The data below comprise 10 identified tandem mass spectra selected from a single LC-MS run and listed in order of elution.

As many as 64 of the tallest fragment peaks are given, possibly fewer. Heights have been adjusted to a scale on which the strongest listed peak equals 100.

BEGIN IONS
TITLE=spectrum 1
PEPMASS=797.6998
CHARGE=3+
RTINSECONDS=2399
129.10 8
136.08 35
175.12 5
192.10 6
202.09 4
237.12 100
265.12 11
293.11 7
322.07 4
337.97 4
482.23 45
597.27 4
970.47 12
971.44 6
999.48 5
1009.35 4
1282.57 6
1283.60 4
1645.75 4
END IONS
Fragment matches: immonium Y (136.08), y1 (175.12), a2 (237.12), b2 (265.12), internal-YE (293.11), y4 (482.23), y5 (597.27), y8 (970.47), y18++ (999.48)
ID: TYEGGETSQRPSQPYIDYGSR, 0.90
Backbone bonds with an ion: 6 of 20
Precursor neutral mass: 2390.078 Da
Residues whose order the peaks leave open: T1-Y2, G4-Q13, P14-I16, Y18-S20

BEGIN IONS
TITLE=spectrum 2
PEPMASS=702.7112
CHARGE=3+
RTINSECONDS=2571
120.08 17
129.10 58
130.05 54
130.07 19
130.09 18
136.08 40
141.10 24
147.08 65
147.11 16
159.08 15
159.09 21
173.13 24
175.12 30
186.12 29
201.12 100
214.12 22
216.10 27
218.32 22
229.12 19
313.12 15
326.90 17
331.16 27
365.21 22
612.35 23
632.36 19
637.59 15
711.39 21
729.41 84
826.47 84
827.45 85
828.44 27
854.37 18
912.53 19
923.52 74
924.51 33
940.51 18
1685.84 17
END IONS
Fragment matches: y1-H2O (129.10), y1-NH3 (130.09), y1 (147.11), y7++ (365.21), b6 (612.35), y6 (632.36), y7 (729.41), y8 (826.47), b8 (827.45), a9 (912.53), y9 (923.52), b9 (940.51)
ID: SRVPTASQIENPPPPLSSTK, 0.90
Backbone bonds with an ion: 8 of 19
Precursor neutral mass: 2105.112 Da
Residues whose order the peaks leave open: S1-A6, S7-Q8, E10-N11, P15-T19

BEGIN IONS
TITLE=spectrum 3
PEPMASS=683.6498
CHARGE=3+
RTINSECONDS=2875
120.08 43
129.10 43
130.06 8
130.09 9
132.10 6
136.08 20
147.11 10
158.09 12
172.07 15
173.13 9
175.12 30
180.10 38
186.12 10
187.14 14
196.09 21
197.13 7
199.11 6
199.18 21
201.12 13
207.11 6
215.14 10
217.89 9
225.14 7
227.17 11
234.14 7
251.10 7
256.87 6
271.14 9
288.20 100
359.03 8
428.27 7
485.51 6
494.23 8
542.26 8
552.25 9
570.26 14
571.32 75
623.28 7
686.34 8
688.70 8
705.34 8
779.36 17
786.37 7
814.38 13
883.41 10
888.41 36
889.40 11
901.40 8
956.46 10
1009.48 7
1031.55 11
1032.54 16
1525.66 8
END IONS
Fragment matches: immonium F (120.08), y1-NH3 (158.09), internal-IS-CO (173.13), y1 (175.12), internal-IS (201.12), y2 (288.20), a5 (542.26), b5-H2O (552.25), b5 (570.26), y5 (571.32), y6 (686.34), b7 (814.38), b8-H2O (883.41), y8 (888.41), b8 (901.40)
ID: PNRDSPFSM[+15.9949]ISDDPADIR, 0.90
Backbone bonds with an ion: 8 of 17
Precursor neutral mass: 2047.928 Da
Residues whose order the peaks leave open: P1-S5, P6-F7, M9-I10, S11-D12, P14-D16

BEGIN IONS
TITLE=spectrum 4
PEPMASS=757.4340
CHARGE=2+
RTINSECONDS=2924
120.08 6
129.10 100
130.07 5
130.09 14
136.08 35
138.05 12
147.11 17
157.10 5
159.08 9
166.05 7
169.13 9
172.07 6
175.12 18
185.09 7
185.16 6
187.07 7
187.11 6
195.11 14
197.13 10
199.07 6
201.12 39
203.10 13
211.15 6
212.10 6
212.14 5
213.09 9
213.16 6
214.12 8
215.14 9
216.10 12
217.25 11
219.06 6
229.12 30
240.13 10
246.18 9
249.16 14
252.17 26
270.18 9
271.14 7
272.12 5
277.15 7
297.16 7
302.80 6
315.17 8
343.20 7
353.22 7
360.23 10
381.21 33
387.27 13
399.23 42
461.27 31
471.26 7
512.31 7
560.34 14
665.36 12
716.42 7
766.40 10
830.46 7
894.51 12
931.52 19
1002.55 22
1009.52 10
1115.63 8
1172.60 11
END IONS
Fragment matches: y1-H2O (129.10), y1-NH3 (130.09), y1 (147.11), y2 (246.18), b2-H2O (252.17), b2 (270.18), internal-NGV (271.14), internal-VTN-H2O (297.16), internal-VTN (315.17), y3-NH3 (343.20), y3 (360.23), b3-H2O (381.21), b3 (399.23), y4 (461.27), b4 (512.31), y5 (560.34), y7 (716.42), y8 (830.46), y9 (931.52), y10 (1002.55), y11 (1115.63)
ID: [+27.9949]-IKELATNGVVTNVK, 0.85; IK[+27.9949]ELATNGVVTNVK, 0.05
Backbone bonds with an ion: 11 of 13
Precursor neutral mass: 1512.853 Da
Residues whose order the peaks leave open: I1-K2, G8-V9

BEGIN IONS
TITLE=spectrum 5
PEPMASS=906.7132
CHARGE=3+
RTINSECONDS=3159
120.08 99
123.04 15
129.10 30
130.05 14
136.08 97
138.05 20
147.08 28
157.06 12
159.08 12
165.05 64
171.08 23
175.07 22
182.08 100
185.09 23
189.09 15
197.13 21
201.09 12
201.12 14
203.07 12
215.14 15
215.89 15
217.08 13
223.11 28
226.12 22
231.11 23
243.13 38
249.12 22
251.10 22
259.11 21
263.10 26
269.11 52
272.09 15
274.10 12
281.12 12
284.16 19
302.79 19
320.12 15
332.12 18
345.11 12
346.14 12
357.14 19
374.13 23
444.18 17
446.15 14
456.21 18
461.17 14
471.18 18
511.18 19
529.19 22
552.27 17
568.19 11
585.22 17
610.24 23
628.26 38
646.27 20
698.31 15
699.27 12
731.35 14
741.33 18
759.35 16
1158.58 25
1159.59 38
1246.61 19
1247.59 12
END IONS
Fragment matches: immonium F (120.08), immonium Y (136.08), y1 (182.08), y2-H2O (251.10), y2 (269.11), b4 (345.11), b5 (446.15), y4 (471.18), b6-H2O (529.19), b7-H2O (628.26), b7 (646.27), b8-H2O (741.33), b8 (759.35)
ID: GDGDTTVIGGPSGNDGGNSAEIEFDSSY, 0.90
Backbone bonds with an ion: 7 of 27
Precursor neutral mass: 2717.118 Da
Residues whose order the peaks leave open: G1-D4, T6-V7, G9-F24, D25-S26

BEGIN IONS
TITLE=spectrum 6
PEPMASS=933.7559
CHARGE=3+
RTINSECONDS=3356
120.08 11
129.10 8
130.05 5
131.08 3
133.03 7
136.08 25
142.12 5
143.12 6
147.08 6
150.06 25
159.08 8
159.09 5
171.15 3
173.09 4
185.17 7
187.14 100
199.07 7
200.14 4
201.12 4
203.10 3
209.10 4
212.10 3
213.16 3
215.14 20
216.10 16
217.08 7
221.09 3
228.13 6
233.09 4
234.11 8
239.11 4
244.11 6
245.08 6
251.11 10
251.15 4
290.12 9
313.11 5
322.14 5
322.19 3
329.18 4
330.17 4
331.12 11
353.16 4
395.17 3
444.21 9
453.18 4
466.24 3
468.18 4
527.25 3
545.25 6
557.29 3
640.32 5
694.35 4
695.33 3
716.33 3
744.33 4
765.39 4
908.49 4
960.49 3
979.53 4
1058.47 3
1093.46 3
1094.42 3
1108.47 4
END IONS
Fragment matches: internal-GT-CO (131.08), immonium Y (136.08), y1 (150.06), internal-GT (159.08), a2 (187.14), internal-TD-H2O (199.07), internal-IN-CO (200.14), internal-HA (209.10), b2 (215.14), internal-NT (216.10), internal-TD (217.08), internal-GY (221.09), internal-IN (228.13), y2-H2O (233.09), internal-TH (239.11), y2 (251.11), internal-IH (251.15), y3-H2O (290.12), internal-NTD-H2O (313.11), internal-YGT (322.14), internal-IHA (322.19), b3 (329.18), internal-TDI (330.17), internal-NTD (331.12), internal-THN (353.16), internal-HAGE (395.17), internal-INTD (444.21), y4-H2O (453.18), internal-THNL (466.24), internal-DTHN (468.18), b5-H2O (527.25), b5 (545.25), b6-H2O (640.32), b8 (908.49), b9 (979.53)
ID: TINTDIIHAGEGYAEYDTHNLYGTM, 0.90
Backbone bonds with an ion: 7 of 24
Precursor neutral mass: 2798.246 Da
Residues whose order the peaks leave open: T1-I2, T4-D5, I6-H8, G10-G23

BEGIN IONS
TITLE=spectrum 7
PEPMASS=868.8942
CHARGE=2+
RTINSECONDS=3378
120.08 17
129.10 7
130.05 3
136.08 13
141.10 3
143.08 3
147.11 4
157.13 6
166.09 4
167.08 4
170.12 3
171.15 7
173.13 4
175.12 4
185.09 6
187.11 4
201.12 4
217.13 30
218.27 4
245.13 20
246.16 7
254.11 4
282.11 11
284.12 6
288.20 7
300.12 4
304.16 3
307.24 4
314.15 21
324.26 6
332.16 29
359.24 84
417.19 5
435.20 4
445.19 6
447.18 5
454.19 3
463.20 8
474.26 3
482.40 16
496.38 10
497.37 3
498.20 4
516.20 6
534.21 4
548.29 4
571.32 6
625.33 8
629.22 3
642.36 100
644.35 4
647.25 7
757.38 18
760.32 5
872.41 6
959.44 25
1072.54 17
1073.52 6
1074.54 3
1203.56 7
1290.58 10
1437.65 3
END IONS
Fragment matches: immonium F (120.08), internal-SP-H2O (167.08), internal-IS-CO (173.13), internal-SP (185.09), internal-IS (201.12), internal-PF-CO (217.13), internal-PF (245.13), y2 (246.16), b3-H2O (282.11), internal-DPA (284.12), b3 (300.12), internal-SPF-H2O (314.15), internal-SPF (332.16), y3 (359.24), b4 (447.18), internal-PFSM (463.20), y4 (474.26), b5-H2O (516.20), b5 (534.21), y6-NH3 (625.33), y6 (642.36), b6-H2O (647.25), y7 (757.38), b7-H2O (760.32), y8 (872.41), y9 (959.44), y10 (1072.54), y11 (1203.56), y12 (1290.58), y13 (1437.65)
ID: DSPFSMISDDPADIRA, 0.99
Backbone bonds with an ion: 11 of 15
Precursor neutral mass: 1735.774 Da
Residues whose order the peaks leave open: D1-P3, P11-A12, R15-A16

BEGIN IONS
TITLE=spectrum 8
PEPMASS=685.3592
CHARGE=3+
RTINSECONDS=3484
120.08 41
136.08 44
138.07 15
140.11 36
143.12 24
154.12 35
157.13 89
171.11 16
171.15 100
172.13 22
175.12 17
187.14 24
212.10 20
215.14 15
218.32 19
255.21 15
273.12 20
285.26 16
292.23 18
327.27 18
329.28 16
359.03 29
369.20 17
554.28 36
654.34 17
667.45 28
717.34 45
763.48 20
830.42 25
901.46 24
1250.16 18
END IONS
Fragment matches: immonium Y (136.08), a2 (143.12), b2 (171.11), y1 (175.12), internal-GPG (212.10), y3 (369.20), y5 (554.28), y6 (717.34), y7 (830.42), y8 (901.46)
ID: IGPGITLGDLDTALYNAGHR, 0.90
Backbone bonds with an ion: 7 of 19
Precursor neutral mass: 2053.056 Da
Residues whose order the peaks leave open: I1-G2, P3-T12, N16-A17, G18-H19

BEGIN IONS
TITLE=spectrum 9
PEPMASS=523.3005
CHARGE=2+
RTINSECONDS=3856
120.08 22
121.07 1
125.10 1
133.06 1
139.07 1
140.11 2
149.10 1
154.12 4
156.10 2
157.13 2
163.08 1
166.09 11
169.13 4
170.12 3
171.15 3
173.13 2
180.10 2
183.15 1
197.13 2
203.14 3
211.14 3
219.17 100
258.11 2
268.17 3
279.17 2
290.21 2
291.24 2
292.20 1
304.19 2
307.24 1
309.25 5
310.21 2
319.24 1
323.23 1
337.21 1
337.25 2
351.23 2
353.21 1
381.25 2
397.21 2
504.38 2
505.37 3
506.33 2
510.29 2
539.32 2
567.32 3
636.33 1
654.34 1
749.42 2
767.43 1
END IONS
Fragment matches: immonium F (120.08), y1 (166.09), a2 (183.15), b2 (211.14), internal-AEG (258.11), internal-PVA (268.17), y2 (279.17), b3 (310.21), b4 (381.25), internal-PVAE (397.21), b5 (510.29), a6 (539.32), b6 (567.32), b8-H2O (749.42), b8 (767.43)
ID: LPVAEGLSLF, 0.95
Backbone bonds with an ion: 7 of 9
Precursor neutral mass: 1044.586 Da
Residues whose order the peaks leave open: L1-P2, L7-S8

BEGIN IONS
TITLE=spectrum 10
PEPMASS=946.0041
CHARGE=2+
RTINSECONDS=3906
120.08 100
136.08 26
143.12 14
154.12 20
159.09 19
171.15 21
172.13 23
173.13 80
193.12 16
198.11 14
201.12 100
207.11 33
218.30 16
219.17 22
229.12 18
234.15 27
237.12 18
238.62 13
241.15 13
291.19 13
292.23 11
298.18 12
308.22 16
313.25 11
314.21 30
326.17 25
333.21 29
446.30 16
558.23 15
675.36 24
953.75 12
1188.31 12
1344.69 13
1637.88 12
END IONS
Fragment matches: immonium F (120.08), immonium W (159.09), a2 (173.13), b2 (201.12), internal-LD (229.12), y2 (234.15), b3 (314.21), y3 (333.21), y4 (446.30), y6 (675.36)
ID: SIILDGFNWAVNDIVSK, 0.85
Backbone bonds with an ion: 6 of 16
Precursor neutral mass: 1889.994 Da
Residues whose order the peaks leave open: S1-I2, L4-V11, N12-D13, S16-K17

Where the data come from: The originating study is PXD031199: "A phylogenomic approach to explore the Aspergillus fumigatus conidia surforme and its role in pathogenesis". Trypsin shaving of 1e9 conidia for 5 min at 37 C, filtered, acidified, dried; nanoLC (C18, 90 min gradient) on Q Exactive HF, Top15 DDA, positive mode. Conditions of this sample: material: conidial surface peptides (trypsin shaving); medium: potato dextrose agar. The protease used was trypsin. Measurements were performed with Q Exactive HF as the instrument.